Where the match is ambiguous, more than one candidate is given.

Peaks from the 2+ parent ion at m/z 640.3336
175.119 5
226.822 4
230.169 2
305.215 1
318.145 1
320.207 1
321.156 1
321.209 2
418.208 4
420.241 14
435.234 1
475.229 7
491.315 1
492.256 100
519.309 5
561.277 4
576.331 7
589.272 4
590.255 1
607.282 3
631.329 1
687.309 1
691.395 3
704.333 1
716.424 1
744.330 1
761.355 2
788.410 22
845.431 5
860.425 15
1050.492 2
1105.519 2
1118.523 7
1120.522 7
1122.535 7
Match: [TMTpro]-DVGPN[Deamidated]GPYR - 0.99
Modified residues: a TMTpro tag on the N-terminus and deamidation on N5 | Monoisotopic mass: 1278.6529 Da | Precursor error: -0.2 ppm | Matched intensity: 82% | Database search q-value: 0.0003 | Protein match: Glutamate--tRNA ligase (gltX, Q6MKR6)
Annotation: 492.256 y4 | 788.410 b5 | 860.425 y8 | 420.241 b1 | 475.229 y4-NH3 | 576.331 b3 | 175.119 y1 | 519.309 b2 | 845.431 b6 | 418.208 y3-NH3 | 607.282 y5 | 761.355 y7 | 590.255 y5-NH3 | 435.234 y3 | 687.309 y6-NH3 | 631.329 precursor-H2O++ | 744.330 y7-NH3 | 491.315 a2 | 321.156 y2-NH3 | 305.215 tag ion | 704.333 y6 | 318.145 internal GPY

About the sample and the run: enzyme=trypsin. The instrument in this experiment was Orbitrap Fusion Lumos.